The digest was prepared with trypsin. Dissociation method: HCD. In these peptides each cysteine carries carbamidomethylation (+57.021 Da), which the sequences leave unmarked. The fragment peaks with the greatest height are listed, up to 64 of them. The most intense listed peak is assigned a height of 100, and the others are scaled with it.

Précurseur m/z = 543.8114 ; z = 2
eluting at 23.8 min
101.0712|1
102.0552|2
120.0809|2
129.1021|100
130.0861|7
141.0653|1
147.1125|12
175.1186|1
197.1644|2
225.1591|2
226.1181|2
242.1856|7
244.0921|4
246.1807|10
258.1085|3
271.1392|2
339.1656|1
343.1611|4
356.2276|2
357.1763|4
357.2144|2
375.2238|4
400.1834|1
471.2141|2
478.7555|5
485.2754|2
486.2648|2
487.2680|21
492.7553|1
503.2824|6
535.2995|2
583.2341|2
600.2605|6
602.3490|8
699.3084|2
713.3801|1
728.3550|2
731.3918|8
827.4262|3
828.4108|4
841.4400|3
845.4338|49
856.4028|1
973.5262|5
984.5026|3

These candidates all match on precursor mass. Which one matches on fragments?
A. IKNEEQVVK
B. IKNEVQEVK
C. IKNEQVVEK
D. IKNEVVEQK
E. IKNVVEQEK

IKNEVQEVK (B).

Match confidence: 0.99
Marked peaks: Q immonium at 101.0712 | E immonium at 102.0552 | y1-H2O at 129.1021 | y1-NH3 at 130.0861 | y1 at 147.1125 | b2-NH3 at 225.1591 | b2 at 242.1856 | internal-NE at 244.0921 | y2 at 246.1807 | internal-QE at 258.1085 | internal-EVQ-H2O at 339.1656 | internal-NEV at 343.1611 | b3 at 356.2276 | internal-EVQ at 357.1763 | y3-H2O at 357.2144 | y3 at 375.2238 | y8-NH3++ at 478.7555 | b4 at 485.2754 | y8++ at 487.2680 | y4 at 503.2824 | precursor-NH3++ at 535.2995 | y5 at 602.3490 | y6-H2O at 713.3801 | y6 at 731.3918 | y7-H2O at 827.4262 | y7-NH3 at 828.4108 | b7 at 841.4400 | y7 at 845.4338 | y8 at 973.5262